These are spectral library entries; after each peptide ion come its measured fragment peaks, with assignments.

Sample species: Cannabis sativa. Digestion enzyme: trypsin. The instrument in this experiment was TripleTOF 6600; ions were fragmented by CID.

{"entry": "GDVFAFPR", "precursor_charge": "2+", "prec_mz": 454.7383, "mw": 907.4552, "mz_values": [102.054, 110.072, 113.061, 114.062, 120.080, 121.085, 129.104, 134.094, 136.073, 136.082, 147.044, 147.113, 158.093, 173.057, 175.118, 187.107, 191.120, 201.066, 203.105, 219.116, 219.127, 219.147, 219.159, 226.116, 235.108, 236.098, 237.089, 237.126, 244.131, 247.147, 249.166, 253.182, 254.115, 254.160, 255.142, 272.121, 272.172, 275.105, 277.048, 318.173, 319.175, 361.123, 368.713, 369.180, 373.181, 391.170, 402.209, 419.196, 419.212, 419.240, 420.235, 444.432, 472.277, 490.231, 490.276, 540.210, 559.285, 637.350, 638.308, 646.349, 688.372, 736.393, 736.423], "intensity_values": [1.5, 2.0, 2.5, 1.5, 13.8, 1.5, 3.5, 1.5, 2.0, 2.0, 1.5, 2.0, 4.0, 4.0, 5.0, 1.5, 2.5, 1.5, 1.5, 2.0, 2.0, 2.5, 2.0, 3.5, 2.5, 1.5, 4.5, 2.0, 6.4, 4.5, 1.5, 1.5, 2.0, 2.0, 5.0, 12.4, 10.9, 3.0, 2.0, 1.5, 1.5, 1.5, 2.0, 3.0, 3.0, 1.5, 1.5, 2.0, 1.5, 16.7, 1.5, 1.5, 1.5, 1.5, 72.5, 1.5, 1.5, 100.0, 1.5, 1.5, 2.0, 3.5, 4.0], "ann": ["", "", "", "", "Imm-F", "", "", "", "", "", "", "", "y1-NH3", "b2", "y1", "", "", "", "", "", "", "", "", "", "", "", "", "y4-NH3++", "a3", "", "", "", "b3-H2O", "y2-H2O", "y2-NH3", "b3", "y2", "", "", "", "y5++", "", "y6++", "", "", "", "y3-NH3", "b4", "", "y3", "", "", "", "b5", "y4", "", "", "y5", "", "", "", "", "y6"]}
Match confidence: 0.99

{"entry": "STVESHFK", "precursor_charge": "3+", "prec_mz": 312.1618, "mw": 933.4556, "mz_values": [110.071, 116.071, 120.081, 129.102, 143.081, 147.113, 155.119, 161.091, 171.077, 173.129, 175.118, 183.114, 189.087, 201.123, 225.097, 229.119, 236.040, 259.641, 270.032, 270.142, 286.479, 294.181, 306.156, 315.158, 324.160, 336.131, 354.140, 355.686, 364.686, 372.167, 373.696, 387.273, 415.211, 424.221, 425.212, 429.209, 431.241, 437.255, 453.207, 501.209, 518.274, 524.283, 600.280, 618.290, 629.309, 630.304, 647.315, 746.383], "intensity_values": [2.6, 19.6, 1.1, 2.0, 18.5, 2.5, 1.7, 28.5, 2.2, 19.1, 1.1, 6.1, 28.7, 15.9, 2.9, 10.3, 1.5, 2.5, 2.8, 2.2, 1.0, 7.4, 72.9, 9.7, 4.4, 2.6, 3.3, 1.0, 1.6, 2.1, 100.0, 1.2, 1.7, 17.8, 1.3, 8.8, 3.8, 1.1, 1.6, 2.6, 35.0, 11.2, 1.0, 1.6, 9.3, 1.5, 63.8, 2.6], "ann": ["Imm-H", "", "Imm-F", "y1-H2O", "", "y1", "", "a2", "b2-H2O", "int TV-CO", "", "int TV-H2O", "b2", "int TV", "int SH", "int VE", "", "y4++", "", "b3-H2O", "", "y2", "precursor-H2O+++", "y5-H2O++", "y5++", "int ESH-H2O", "int ESH", "", "y6-H2O++", "int SHF", "y6++", "", "y7-H2O++", "y7++", "", "", "y3", "", "int VESH", "int ESHF", "y4", "", "", "", "y5-H2O", "", "y5", "y6"]}
Match confidence: 0.99